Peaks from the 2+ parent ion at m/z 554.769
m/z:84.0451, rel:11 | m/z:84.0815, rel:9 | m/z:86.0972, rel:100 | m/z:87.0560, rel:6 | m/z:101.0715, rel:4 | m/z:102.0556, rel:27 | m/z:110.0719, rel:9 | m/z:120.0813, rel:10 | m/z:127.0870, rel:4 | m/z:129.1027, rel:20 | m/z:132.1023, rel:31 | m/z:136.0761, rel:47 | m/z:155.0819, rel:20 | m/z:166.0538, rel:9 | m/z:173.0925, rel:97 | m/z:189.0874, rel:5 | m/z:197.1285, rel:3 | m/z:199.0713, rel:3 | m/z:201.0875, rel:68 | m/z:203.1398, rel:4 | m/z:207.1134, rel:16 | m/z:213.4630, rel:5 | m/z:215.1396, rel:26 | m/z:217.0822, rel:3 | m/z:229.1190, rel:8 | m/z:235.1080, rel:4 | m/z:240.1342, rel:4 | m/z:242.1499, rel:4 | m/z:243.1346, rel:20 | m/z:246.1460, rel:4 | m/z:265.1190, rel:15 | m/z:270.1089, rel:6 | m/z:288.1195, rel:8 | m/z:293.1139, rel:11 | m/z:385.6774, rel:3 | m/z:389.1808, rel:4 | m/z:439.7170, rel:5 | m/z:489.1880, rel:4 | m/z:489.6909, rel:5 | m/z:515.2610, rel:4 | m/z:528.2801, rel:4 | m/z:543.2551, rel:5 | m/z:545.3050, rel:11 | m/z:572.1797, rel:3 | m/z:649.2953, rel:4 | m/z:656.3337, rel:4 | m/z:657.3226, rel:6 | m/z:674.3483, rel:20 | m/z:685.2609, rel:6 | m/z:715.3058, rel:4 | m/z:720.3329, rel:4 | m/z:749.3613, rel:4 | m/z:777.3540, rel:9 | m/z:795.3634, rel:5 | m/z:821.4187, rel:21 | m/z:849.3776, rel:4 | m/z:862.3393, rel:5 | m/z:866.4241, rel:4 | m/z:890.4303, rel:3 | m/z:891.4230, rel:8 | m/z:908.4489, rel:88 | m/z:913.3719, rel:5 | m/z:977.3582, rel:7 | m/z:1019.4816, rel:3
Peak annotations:
84.0451  E-H2O immonium
86.0972  L/I immonium
101.0715  Q immonium
102.0556  E immonium
120.0813  F immonium
132.1023  y1
173.0925  a2
189.0874  internal-ES-CO
199.0713  internal-ES-H2O
201.0875  b2
207.1134  internal-SF-CO
217.0822  internal-ES
235.1080  internal-SF
242.1499  y2-H2O
243.1346  y2-NH3
270.1089  b3-H2O
288.1195  b3
528.2801  y4-NH3
543.2551  internal-EREQ
545.3050  y4
656.3337  y5-H2O
657.3226  y5-NH3
674.3483  y5
720.3329  b6
821.4187  y6
849.3776  b7
890.4303  y7-H2O
891.4230  y7-NH3
908.4489  y7
1019.4816  y8-H2O
Call: AESFEREQL
Reliability: near certain
Could also be: nothing close
Chemical formula: C47H73N13O18; Calculated monoisotopic mass: 1107.5197 Da; Intensity explained: 68%; Bonds covered: 7 of 8; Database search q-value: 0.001; Observed mass: 1107.523 Da; Residues the ladder does not order: A1-E2

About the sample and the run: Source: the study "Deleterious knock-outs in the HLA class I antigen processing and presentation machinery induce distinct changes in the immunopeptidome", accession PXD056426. This sample is of Homo sapiens origin. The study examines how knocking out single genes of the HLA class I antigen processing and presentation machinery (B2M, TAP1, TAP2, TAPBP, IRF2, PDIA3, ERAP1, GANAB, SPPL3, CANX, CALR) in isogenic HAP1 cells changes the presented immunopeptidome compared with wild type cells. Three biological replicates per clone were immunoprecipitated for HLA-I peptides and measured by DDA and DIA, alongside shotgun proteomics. Experimental condition: strain: HAP1; material: cultured cells; extract: HLA class I immunopeptides (W6/32 immunoprecipitation). Protease: none. Spectra were acquired by HCD fragmentation; the instrument was Q Exactive HF.